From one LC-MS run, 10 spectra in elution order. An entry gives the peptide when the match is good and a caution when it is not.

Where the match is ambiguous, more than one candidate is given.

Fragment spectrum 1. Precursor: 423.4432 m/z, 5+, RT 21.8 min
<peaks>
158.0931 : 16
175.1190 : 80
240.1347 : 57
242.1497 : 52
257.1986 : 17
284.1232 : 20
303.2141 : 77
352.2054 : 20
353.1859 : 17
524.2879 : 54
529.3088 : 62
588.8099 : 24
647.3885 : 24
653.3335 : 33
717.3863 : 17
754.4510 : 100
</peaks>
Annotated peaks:
- y1 +R, 175.1190
- y2 +K, 303.2141
- y4 +PE, 529.3088
- y6 +PK, 754.4510
- y11++, 647.3885
- b2 +IQ, 242.1497
- y1-NH3, 158.0931
- b3-NH3, 353.1859
- internal KK, 257.1986
- internal PGE, 284.1232
First choice: IQQQQPPPGEKKPKPEKR
Confidence: probable
Alternatives: -
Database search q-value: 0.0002
Protein's organism: Equus caballus

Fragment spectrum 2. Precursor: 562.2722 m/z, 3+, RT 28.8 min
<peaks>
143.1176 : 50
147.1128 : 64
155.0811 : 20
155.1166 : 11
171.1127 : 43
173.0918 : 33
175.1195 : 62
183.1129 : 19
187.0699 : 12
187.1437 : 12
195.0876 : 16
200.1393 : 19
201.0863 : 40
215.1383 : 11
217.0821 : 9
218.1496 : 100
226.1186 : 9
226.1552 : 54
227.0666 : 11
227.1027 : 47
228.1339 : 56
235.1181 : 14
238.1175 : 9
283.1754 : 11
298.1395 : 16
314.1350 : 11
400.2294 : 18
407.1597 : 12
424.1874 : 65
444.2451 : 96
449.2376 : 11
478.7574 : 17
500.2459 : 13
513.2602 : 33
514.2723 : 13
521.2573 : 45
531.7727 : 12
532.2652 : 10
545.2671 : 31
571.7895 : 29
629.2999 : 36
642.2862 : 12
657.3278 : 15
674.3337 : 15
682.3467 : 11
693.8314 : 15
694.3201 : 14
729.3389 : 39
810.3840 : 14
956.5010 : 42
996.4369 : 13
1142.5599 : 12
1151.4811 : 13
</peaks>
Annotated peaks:
- y1 +K, 147.1128
- y2 +A, 218.1496
- y4 +PE, 444.2451
- y6 +TE, 674.3337
- y9 +GPK, 956.5010
- y9++, 478.7574
- y11 +GE, 1142.5599
- y11++, 571.7895
- y12++ +D, 629.2999
- y14++ +AE, 729.3389
- b3 +GAV, 228.1339
- a3, 200.1393
- internal GPK, 283.1754
- internal PEA, 298.1395
First choice: GAVAEDGEGPKTEPEAK
Confidence: confident
Alternatives: -
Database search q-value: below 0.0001
Protein's organism: Equus caballus

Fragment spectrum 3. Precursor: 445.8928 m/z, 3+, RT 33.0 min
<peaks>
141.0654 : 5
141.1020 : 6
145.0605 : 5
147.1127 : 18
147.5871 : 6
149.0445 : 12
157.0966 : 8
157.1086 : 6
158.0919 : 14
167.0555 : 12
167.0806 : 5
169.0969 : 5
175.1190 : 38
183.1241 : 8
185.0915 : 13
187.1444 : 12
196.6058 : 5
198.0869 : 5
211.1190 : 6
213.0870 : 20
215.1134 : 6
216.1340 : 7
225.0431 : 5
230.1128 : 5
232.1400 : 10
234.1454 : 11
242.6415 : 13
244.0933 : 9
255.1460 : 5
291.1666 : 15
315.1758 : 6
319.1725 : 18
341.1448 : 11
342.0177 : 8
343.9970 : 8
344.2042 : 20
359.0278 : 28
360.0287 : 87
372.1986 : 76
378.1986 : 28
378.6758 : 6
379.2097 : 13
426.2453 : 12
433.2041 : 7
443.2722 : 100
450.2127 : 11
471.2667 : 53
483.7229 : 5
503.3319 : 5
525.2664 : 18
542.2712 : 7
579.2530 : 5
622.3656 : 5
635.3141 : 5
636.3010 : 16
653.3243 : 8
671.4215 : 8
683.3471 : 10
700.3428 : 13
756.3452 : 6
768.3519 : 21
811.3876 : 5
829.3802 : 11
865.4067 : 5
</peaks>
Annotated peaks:
- y1 +K, 147.1127
- y2 +S, 234.1454
- y3 +G, 291.1666
- y4 +S, 378.1986
- y5 +F, 525.2664
- y6 +Q, 653.3243
- y7 +D, 768.3519
- y8 +P, 865.4067
- y8++, 433.2041
- b3 +RAS, 315.1758
- b3++, 158.0919
- b4 +G, 372.1986
- b5 +V, 471.2667
- b7 +PD, 683.3471
- y2-H2O, 216.1340
- y6-H2O, 635.3141
- y6-NH3, 636.3010
- b2-NH3, 211.1190
- a4, 344.2042
- a5, 443.2722
- internal PDQ, 341.1448
First choice: RASGVPDQFSGSK
Confidence: confident
Alternatives: -
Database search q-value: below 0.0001

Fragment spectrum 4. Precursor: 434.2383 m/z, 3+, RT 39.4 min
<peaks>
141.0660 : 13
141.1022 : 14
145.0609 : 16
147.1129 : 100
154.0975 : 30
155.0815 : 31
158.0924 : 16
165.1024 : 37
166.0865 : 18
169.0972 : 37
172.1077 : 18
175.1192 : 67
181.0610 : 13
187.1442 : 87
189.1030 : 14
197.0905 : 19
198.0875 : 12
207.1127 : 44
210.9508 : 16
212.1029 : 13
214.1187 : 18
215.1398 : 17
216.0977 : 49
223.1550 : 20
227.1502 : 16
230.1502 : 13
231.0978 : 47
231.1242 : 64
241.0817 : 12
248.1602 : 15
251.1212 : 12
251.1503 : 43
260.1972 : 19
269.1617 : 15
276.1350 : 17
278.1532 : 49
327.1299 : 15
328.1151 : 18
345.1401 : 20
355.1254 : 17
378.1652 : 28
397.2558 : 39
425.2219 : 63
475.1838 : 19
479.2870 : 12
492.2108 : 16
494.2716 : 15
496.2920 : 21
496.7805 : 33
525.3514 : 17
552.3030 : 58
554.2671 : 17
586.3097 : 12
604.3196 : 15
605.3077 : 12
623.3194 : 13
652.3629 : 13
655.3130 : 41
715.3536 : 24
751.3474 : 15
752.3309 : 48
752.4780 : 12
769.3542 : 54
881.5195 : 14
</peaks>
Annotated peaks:
- y1 +K, 147.1129
- y2 +L, 260.1972
- y3 +H, 397.2558
- y4 +K, 525.3514
- y6 +NL, 752.4780
- y7 +E, 881.5195
- b2 +GS, 145.0609
- y8-H2O++, 496.2920
- y8-NH3++, 496.7805
First choice: GSFQENLKHLK
Confidence: confident
Alternatives: -
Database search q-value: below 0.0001
Further peaks fit a co-eluting peptide: VNTEFMK (2+), giving b2 214.1187, y2 278.1532, y3 425.2219, y4 554.2671, y5 655.3130, y6 769.3542

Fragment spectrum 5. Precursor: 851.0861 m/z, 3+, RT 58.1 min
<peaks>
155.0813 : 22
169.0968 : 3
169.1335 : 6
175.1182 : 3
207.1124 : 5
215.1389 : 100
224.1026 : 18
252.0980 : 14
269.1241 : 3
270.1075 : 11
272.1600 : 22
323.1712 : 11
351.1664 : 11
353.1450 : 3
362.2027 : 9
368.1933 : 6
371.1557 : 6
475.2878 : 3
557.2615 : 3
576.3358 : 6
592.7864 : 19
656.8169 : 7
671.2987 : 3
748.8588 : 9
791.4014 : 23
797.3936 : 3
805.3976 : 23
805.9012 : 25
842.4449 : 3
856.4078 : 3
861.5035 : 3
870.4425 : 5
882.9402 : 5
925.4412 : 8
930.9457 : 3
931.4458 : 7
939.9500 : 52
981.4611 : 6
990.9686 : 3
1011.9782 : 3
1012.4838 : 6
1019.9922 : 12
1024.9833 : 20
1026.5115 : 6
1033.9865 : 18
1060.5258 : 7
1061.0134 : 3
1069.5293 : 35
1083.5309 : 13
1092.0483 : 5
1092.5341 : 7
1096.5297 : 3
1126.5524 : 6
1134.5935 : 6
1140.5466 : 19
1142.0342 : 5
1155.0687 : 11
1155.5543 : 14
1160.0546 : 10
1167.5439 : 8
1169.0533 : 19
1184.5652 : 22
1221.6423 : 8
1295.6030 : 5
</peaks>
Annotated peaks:
- y2 +PV, 215.1389
- y3 +G, 272.1600
- b2 +AP, 169.0968
- b10, 1069.5293
- b11 +D, 1184.5652
- b11++, 592.7864
- b12++ +Q, 656.8169
- b14++ +PS, 748.8588
- b15++ +L, 805.3976
- b18++ +PGD, 939.9500
- b20++ +TS, 1033.9865
- b21++ +V, 1083.5309
- b22++ +N, 1140.5466
- b23++ +G, 1169.0533
- y4-H2O, 368.1933
- y21-NH3++, 1096.5297
- b11-NH3, 1167.5439
- b12-NH3, 1295.6030
- b18-H2O++, 930.9457
- b18-NH3++, 931.4458
- b19-H2O++, 981.4611
- b20-H2O++, 1024.9833
- b23-H2O++, 1160.0546
- internal PG, 155.0813
- internal NGP, 269.1241
- internal PGD, 270.1075
- internal PGDT, 371.1557
- b15++ M+1, 805.9012
First choice: APSSSPERRTDQPSLPGDTSVNGPV
Confidence: confident
Alternatives: -
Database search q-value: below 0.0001

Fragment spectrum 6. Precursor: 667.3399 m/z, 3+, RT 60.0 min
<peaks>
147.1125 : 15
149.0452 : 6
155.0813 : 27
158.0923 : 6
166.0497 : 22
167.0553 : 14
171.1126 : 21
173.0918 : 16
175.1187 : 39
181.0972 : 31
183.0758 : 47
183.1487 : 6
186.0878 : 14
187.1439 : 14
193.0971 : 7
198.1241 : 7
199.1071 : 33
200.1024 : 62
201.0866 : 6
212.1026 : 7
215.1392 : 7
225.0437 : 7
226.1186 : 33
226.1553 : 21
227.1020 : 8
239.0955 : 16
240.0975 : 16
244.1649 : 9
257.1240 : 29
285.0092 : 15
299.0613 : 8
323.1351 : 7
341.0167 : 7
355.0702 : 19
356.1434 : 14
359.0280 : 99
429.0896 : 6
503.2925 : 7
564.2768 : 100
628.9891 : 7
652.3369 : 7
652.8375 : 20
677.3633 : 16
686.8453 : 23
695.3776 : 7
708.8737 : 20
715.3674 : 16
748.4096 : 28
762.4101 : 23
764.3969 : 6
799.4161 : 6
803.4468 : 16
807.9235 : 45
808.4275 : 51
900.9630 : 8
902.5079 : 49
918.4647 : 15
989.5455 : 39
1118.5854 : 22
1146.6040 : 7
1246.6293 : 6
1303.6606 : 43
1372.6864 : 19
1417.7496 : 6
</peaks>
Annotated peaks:
- y1 +R, 175.1187
- y4 +PYE, 564.2768
- y5 +I, 677.3633
- y7 +PK, 902.5079
- y8 +S, 989.5455
- y9 +E, 1118.5854
- y10 +Q, 1246.6293
- y11 +G, 1303.6606
- y11++, 652.3369
- y12++ +L, 708.8737
- y14++ +PT, 807.9235
- y16++ +GE, 900.9630
- b2 +AQ, 200.1024
- b3 +G, 257.1240
- y1-NH3, 158.0923
- y14-NH3++, 799.4161
- b2-NH3, 183.0758
- b3-NH3, 240.0975
- internal LG, 171.1126
- internal PT-H2O, 181.0972
- internal QG, 186.0878
- internal TL-CO, 187.1439
- internal PT, 199.1071
- internal TL, 215.1392
- internal PK, 226.1553
- internal EP, 227.1020
- y14++ M+1, 808.4275
First choice: AQGEPTLGQESPKIPYER
Confidence: confident
Alternatives: -
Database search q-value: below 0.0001
Protein's organism: Equus caballus

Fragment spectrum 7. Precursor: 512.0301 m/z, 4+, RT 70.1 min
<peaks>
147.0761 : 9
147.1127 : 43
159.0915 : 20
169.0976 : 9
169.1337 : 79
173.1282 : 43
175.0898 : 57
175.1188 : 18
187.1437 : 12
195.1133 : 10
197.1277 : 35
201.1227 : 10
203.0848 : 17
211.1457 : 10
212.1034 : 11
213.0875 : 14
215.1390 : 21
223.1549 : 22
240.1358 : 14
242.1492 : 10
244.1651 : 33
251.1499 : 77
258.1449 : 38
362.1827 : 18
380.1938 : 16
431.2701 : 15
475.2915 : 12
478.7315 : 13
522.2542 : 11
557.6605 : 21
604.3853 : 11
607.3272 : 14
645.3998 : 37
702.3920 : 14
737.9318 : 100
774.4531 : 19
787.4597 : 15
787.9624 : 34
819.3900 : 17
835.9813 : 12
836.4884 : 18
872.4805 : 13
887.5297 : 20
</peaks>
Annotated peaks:
- y1 +K, 147.1127
- y4 +SLQ, 475.2915
- y8, 887.5297
- y13++, 737.9318
- y14++ +V, 787.4597
- y15++ +P, 835.9813
- y15+++, 557.6605
- b2 +MA, 203.0848
- y2-NH3, 258.1449
- a2, 175.0898
- y15++ M+1, 836.4884
First choice: MAGDPVANVRFNVAKSLQK
Confidence: probable
Alternatives: -
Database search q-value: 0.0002
Protein's organism: Equus caballus

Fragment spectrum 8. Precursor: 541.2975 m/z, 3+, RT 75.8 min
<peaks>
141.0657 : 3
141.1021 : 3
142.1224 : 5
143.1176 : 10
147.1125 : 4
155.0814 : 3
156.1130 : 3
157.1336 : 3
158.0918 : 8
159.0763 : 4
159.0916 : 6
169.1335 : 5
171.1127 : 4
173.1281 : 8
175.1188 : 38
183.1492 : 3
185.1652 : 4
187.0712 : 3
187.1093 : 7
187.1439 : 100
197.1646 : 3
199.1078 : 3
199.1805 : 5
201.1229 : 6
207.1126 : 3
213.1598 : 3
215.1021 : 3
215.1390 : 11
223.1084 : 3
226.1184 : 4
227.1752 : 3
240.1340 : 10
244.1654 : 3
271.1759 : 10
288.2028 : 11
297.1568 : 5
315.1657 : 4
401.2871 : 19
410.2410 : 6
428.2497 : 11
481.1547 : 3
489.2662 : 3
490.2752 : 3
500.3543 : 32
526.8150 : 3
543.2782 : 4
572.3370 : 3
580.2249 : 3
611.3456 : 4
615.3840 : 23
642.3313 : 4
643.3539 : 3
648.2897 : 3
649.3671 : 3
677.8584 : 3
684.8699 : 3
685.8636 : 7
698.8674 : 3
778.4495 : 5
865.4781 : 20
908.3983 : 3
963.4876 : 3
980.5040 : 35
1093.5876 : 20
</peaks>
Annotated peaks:
- y1 +R, 175.1188
- y2 +I, 288.2028
- y3 +I, 401.2871
- y4 +V, 500.3543
- y5 +D, 615.3840
- y6 +Y, 778.4495
- y7 +S, 865.4781
- y8 +D, 980.5040
- y9 +I, 1093.5876
- y10++ +K, 611.3456
- b2 +TL, 215.1390
- y1-NH3, 158.0918
- y2-NH3, 271.1759
- a2, 187.1439
- a3, 244.1654
- internal LG-CO, 143.1176
- internal GE-CO, 159.0763
- internal LG, 171.1127
- internal VI-CO, 185.1652
- internal GE, 187.0712
- internal DV-CO, 187.1093
- internal II-CO, 199.1805
- internal VI, 213.1598
- internal DV, 215.1021
- internal II, 227.1752
- internal GEK-H2O, 297.1568
- internal GEK, 315.1657
- internal LGEK, 428.2497
- internal DSYD, 481.1547
First choice: TLGEKIDSYDVIIR
Confidence: confident
Alternatives: -
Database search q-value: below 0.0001

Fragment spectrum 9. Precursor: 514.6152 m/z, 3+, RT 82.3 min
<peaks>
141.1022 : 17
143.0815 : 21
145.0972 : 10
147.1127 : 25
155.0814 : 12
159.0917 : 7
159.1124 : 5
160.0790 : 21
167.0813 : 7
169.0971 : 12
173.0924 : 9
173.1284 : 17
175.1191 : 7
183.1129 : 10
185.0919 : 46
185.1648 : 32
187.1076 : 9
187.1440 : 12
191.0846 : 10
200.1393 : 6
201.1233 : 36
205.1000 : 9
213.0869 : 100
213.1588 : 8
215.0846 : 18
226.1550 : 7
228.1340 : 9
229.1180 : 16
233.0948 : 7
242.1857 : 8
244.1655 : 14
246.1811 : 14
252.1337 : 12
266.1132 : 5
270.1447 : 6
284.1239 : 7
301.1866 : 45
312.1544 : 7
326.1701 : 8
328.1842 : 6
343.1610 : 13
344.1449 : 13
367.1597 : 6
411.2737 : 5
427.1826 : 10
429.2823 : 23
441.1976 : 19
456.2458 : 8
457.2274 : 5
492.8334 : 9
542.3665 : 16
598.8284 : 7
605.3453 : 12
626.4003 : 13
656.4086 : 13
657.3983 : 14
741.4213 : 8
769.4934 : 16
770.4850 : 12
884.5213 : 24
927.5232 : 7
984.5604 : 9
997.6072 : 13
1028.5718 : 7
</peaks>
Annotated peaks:
- y1 +K, 147.1127
- y2 +P, 244.1655
- y3 +G, 301.1866
- y4 +K, 429.2823
- y5 +L, 542.3665
- y6 +D, 657.3983
- y7 +L, 770.4850
- y11++, 598.8284
- b2 +MT, 233.0948
- y2-H2O, 226.1550
- y4-H2O, 411.2737
- b2-H2O, 215.0846
- a2, 205.1000
- internal PDV, 312.1544
- internal LPD, 326.1701
- internal VDL, 328.1842
- internal DLD, 344.1449
- internal PDVD, 427.1826
- internal DLDL, 457.2274
First choice: MTLPDVDLDLKGPK
Confidence: unlikely
Alternatives: ISMPEVDLNLKGPK picked at isotope +1 (unlikely)

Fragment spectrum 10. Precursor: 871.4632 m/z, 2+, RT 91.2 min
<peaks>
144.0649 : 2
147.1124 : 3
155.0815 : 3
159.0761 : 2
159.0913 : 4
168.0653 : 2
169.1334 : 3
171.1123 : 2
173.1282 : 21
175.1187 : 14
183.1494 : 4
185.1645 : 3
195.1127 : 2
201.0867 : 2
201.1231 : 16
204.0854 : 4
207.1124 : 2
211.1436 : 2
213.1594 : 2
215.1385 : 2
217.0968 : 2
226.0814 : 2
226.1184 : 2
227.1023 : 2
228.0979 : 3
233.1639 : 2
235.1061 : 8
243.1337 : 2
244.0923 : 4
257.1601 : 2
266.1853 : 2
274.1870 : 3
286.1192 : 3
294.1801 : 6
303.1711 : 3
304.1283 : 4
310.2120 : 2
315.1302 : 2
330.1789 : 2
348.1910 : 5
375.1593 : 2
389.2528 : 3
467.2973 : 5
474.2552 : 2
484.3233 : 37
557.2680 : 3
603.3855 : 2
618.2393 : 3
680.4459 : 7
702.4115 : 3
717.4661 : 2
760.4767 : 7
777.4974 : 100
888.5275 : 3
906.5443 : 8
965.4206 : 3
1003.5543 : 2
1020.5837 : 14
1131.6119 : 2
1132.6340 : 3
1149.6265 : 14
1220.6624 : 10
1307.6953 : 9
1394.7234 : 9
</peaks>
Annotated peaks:
- y1 +R, 175.1187
- y2 +V, 274.1870
- y4 +PL, 484.3233
- y6 +PV, 680.4459
- y7 +P, 777.4974
- y8 +E, 906.5443
- y9 +N, 1020.5837
- y10 +E, 1149.6265
- y11 +A, 1220.6624
- y12 +S, 1307.6953
- y13 +S, 1394.7234
- b2 +SL, 201.1231
- b3 +F, 348.1910
- b9, 965.4206
- y2-NH3, 257.1601
- y4-NH3, 467.2973
- y7-NH3, 760.4767
- y8-H2O, 888.5275
- y9-NH3, 1003.5543
- y10-H2O, 1131.6119
- b3-H2O, 330.1789
- a2, 173.1282
- internal SA, 159.0761
- internal PL-CO, 183.1494
- internal LV-CO, 185.1645
- internal PP, 195.1127
- internal AE, 201.0867
- internal FS-CO, 207.1124
- internal PL, 211.1436
- internal LV, 213.1594
- internal FS-H2O, 217.0968
- internal EN-H2O, 226.0814
- internal EP, 227.1023
- internal FS, 235.1061
- internal EN, 244.0923
- internal PPV, 294.1801
- internal VPL, 310.2120
- internal AEN, 315.1302
- internal PPVPLV, 603.3855
First choice: SLFSSAENEPPVPLVR
Confidence: confident
Alternatives: -
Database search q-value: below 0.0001

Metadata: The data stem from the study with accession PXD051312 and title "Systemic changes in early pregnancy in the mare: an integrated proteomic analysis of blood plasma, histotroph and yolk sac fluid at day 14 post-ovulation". In terms of species, the sample is from Equus caballus. Protease for the digest: trypsin. MS/MS fragmentation: HCD.